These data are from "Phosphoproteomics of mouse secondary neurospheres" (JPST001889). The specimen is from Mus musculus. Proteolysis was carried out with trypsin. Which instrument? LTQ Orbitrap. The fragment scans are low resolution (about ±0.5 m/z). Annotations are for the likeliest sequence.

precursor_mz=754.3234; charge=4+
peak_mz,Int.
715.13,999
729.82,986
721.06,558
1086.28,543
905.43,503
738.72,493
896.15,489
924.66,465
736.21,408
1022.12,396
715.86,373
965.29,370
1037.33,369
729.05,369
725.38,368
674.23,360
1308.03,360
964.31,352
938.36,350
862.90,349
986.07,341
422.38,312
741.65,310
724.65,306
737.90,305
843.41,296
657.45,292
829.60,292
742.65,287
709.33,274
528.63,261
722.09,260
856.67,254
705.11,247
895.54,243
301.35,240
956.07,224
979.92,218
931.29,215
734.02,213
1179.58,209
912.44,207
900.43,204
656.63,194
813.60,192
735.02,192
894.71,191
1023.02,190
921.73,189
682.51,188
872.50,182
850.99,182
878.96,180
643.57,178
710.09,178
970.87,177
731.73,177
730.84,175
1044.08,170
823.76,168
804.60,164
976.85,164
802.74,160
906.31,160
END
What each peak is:
mz,ion
301.35,y3
657.45,y6
843.41,y7
422.38,y7^2
721.06,y12^2
813.60,y14^2
921.73,y16^2
986.07,y17^2
738.72,y19^3
862.90,y22^3
938.36,y24^3
931.29,b8
964.31,b17^2
1022.12,b18^2
1086.28,b19^2
1179.58,b20^2
1308.03,b22^2
872.50,y16-H3PO4^2
912.44,y16-H2O^2
850.99,b16-H3PO4^2
1037.33,b19-H3PO4^2
976.85,y17-H2O^2 or y25^3
729.82,prec-H3PO4^4
Suggested sequence: SDLIEDEELEDTGKGS(+79.97)EDEWEQVGPK
Confidence in the match: 0.60
Not ruled out: S(+79.97)DLIEDEELEDTGKGSEDEWEQVGPK (prob. 0.20); SDLIEDEELEDT(+79.97)GKGSEDEWEQVGPK (prob. 0.15)
Source protein: Ubiquitin carboxyl-terminal hydrolase 10 (Usp10, P52479)
Species: Mus musculus